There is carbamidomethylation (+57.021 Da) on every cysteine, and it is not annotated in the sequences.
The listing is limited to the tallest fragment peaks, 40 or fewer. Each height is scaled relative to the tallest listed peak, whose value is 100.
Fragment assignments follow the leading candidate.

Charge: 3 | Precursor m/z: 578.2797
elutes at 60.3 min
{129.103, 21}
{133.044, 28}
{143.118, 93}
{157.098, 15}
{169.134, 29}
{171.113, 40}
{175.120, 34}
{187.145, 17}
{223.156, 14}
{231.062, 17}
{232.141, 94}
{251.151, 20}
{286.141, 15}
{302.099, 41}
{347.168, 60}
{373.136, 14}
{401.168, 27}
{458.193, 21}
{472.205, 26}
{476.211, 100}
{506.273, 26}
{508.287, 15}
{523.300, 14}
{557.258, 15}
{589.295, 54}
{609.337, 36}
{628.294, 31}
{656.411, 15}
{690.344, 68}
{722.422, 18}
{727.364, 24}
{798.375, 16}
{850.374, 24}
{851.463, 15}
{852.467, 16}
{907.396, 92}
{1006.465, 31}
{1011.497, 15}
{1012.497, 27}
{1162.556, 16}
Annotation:
ion	m/z
y1+ +R	175.12
y2+ +G	232.14
y3+ +D	347.17
y4+ +E	476.21
y5+ +I	589.30
y6+ +T	690.34
y7+ +C	850.37
y8+ +G	907.40
y9+ +V	1006.47
y11+ +GV	1162.56
b2+ +AV	171.11
b3+ +D	286.14
b4+ +D	401.17
b5+ +A	472.21
b7+ +VG	628.29
b8+ +V	727.36
a2+	143.12
int VG-CO	129.10
int VG	157.10
int DD	231.06
int DDA	302.10
Imm-C(cam)	133.04
First choice: AVDDAVGVVGCTIEDGR, probability 0.99
Matched intensity: 74%; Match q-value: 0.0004; Residues the ladder does not order: A1-V2

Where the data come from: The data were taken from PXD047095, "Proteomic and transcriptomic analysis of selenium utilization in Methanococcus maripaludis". Origin (species): Methanococcus maripaludis. Sample conditions: strain: JJ (DSM 2067); genome: CP026606; material: cells; medium: McSe medium. Digestion enzyme: trypsin. The instrument was Q Exactive, and the fragmentation method was HCD.